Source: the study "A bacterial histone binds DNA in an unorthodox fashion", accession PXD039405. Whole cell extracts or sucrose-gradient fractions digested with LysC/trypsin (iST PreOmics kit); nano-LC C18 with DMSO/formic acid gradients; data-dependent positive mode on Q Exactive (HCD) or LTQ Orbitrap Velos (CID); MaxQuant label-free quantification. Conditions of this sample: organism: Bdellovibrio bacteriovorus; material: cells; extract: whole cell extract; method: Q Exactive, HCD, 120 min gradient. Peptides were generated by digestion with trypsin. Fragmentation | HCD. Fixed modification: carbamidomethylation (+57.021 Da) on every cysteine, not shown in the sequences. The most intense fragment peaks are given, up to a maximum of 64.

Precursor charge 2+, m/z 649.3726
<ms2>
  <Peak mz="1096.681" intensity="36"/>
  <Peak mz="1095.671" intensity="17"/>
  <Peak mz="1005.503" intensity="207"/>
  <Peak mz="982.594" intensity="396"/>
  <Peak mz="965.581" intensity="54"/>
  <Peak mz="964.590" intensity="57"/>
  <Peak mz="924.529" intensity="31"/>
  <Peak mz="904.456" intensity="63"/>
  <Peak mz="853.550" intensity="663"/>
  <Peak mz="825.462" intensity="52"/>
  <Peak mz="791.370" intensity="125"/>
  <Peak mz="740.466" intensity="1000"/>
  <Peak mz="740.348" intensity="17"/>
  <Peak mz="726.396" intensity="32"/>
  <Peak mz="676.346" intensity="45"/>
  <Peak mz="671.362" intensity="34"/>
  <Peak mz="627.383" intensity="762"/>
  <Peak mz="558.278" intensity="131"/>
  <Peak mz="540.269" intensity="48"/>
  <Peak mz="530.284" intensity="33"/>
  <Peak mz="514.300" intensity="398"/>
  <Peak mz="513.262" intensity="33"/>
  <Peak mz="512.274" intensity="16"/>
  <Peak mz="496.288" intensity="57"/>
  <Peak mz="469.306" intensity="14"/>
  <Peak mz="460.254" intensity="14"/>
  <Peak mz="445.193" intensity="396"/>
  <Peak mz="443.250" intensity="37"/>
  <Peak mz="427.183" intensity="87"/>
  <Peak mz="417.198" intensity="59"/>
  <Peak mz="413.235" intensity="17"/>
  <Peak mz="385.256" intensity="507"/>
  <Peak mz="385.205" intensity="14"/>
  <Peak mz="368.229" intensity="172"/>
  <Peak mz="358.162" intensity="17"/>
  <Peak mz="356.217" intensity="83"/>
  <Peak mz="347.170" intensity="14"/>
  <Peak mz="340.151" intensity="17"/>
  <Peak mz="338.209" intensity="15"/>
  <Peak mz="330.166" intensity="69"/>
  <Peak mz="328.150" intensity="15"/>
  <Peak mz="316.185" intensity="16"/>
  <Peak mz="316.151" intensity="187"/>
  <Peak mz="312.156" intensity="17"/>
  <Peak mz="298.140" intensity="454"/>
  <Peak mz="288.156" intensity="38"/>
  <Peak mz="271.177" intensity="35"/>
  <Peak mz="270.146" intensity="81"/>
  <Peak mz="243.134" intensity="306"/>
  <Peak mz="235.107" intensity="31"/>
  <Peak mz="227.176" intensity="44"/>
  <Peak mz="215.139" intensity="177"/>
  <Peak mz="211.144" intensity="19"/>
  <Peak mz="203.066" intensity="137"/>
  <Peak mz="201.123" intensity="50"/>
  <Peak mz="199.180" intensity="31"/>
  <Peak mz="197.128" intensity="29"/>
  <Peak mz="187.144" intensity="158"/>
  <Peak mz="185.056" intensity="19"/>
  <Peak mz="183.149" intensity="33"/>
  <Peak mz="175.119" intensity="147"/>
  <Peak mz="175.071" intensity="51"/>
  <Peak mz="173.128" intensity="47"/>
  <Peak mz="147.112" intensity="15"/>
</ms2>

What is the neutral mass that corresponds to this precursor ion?
1296.731 Da; that is (m/z − 1.00728) times 2.

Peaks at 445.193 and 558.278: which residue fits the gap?
The spacing of 113.085 matches leucine or isoleucine (L/I), whose residue mass is 113.084.

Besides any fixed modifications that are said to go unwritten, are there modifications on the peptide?
Negative.

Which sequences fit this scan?
- DSLEILLEPLR (0.99)

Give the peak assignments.
740.47 [y6], 627.38 [y5], 853.55 [y7], 385.26 [y3], 298.14 [b3-H2O], 514.30 [y4], 982.59 [y8], 445.19 [b4], 243.13 [int. LE], 316.15 [b3], 215.14 [int. LE-CO], 368.23 [y3-NH3], 175.12 [y1], 203.07 [b2], 558.28 [b5], 427.18 [b4-H2O], 356.22 [int. LEI], 330.17 [int. SLE], 417.20 [a4], 496.29 [y4-H2O], 964.59 [y8-H2O], 175.07 [a2], 201.12 [int. SL], 540.27 [b5-H2O], 173.13 [int. SL-CO], 227.18 [int. IL], 288.16 [a3], 443.25 [int. SLEI], 271.18 [y2-NH3], 671.36 [b6], 183.15 [int. PL-CO], 530.28 [a5], 199.18 [int. IL-CO], 211.14 [int. PL], 185.06 [b2-H2O], 1095.67 [y9], 312.16 [int. SLE-H2O], 338.21 [int. LEI-H2O], 469.31 [int. LEIL]

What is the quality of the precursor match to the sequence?
The computed m/z is 649.3717; the error is therefore +1.3 ppm.

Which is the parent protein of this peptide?
diguanylate cyclase (B9G79_16530, A0A1Z3NC59, Bdellovibrio bacteriovorus), residues 34 to 44; number of other genes with the same peptide: 3.

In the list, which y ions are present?
y1, y3, y4, y5, y6, y7, y8 and y9.

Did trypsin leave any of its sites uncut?
No missed cleavages.